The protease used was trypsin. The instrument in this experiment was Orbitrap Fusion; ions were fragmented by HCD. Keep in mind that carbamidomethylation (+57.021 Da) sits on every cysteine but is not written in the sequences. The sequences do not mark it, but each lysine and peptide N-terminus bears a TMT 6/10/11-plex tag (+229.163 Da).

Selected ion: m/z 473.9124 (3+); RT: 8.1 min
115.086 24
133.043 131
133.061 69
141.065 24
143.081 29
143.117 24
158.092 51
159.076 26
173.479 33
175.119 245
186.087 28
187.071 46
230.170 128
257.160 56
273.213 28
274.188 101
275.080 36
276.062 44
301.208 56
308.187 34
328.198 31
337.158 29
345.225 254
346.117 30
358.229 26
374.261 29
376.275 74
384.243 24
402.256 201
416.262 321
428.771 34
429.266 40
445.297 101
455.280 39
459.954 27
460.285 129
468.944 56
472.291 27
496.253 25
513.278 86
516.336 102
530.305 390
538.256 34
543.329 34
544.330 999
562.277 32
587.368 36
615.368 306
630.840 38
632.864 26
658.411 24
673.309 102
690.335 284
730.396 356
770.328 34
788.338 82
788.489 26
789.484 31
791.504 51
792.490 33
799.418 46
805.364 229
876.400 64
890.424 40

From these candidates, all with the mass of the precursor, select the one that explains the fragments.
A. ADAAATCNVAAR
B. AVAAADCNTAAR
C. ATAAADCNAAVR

ATAAADCNAAVR, labeled C.

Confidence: firm, 99%
What each peak is:
  175.12 y(1)
  274.19 y(2)
  345.23 y(3)
  416.26 y(4)
  530.31 y(5)
  690.34 y(6)
  805.36 y(7)
  876.40 y(8)
  301.21 b(1)
  402.26 b(2)
  544.33 b(4)
  615.37 b(5)
  730.40 b(6)
  890.42 b(7)
  158.09 y(1)-NH3
  257.16 y(2)-NH3
  328.20 y(3)-NH3
  513.28 y(5)-NH3
  673.31 y(6)-NH3
  337.16 y(6)-NH3++
  788.34 y(7)-NH3
  384.24 b(2)-H2O
  455.28 b(3)-H2O
  273.21 a(1)
  374.26 a(2)
  445.30 a(3)
  516.34 a(4)
  587.37 a(5)
  115.09 AA-CO internal
  143.08 AA internal
  159.08 AD-CO internal
  186.09 NA internal
  187.07 AD internal
  275.08 CN internal
  346.12 CNA internal
  133.04 imm C(cam)
  230.17 intact tag